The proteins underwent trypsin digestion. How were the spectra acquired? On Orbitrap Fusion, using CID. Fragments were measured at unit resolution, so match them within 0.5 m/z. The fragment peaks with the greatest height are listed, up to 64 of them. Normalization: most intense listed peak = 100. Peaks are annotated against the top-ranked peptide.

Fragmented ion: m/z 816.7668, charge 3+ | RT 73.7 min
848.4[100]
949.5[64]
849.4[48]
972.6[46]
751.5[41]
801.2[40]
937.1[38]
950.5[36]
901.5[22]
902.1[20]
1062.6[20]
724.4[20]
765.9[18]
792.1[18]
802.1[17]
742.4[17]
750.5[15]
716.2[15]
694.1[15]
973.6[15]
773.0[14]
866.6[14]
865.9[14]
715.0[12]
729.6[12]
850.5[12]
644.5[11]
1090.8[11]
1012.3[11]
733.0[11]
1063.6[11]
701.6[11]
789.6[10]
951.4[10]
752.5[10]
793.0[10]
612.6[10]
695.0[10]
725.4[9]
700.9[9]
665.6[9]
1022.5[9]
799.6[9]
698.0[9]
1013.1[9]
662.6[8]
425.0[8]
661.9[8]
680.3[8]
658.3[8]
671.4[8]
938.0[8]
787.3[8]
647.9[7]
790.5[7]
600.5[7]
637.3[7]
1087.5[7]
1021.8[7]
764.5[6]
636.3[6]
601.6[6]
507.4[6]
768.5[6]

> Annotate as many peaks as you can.
y4 = 507.4 | y5 +E = 636.3 | y6 +D = 751.5 | y7 +P = 848.4 | y7++ = 425.0 | y8 +T = 949.5 | y9 +L = 1062.6 | y11++ +M[Oxidation]I = 661.9 | b6 = 600.5 | b7 +A = 671.4 | b8 +A = 742.4 | b13++ = 637.3 | b14++ +I = 694.1 | b15++ +L = 750.5 | b16++ +T = 801.2 | b8-H2O = 724.4 | b16-H2O++ = 792.1 | y6 isotope = 752.5 | y7 isotope = 849.4 | y8 isotope = 950.5 | y9 isotope = 1063.6

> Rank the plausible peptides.
SVKDAVAAADVVM[Oxidation]ILTPDEFQGR
Confidence in the match: 99%

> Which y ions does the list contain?
y4, y5, y6, y7, y8, y9 and y11.

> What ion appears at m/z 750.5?
The identity of the m/z 750.5 peak is b15++: the first 15 residues (SVKDAVAAADVVMIL), charge 2+.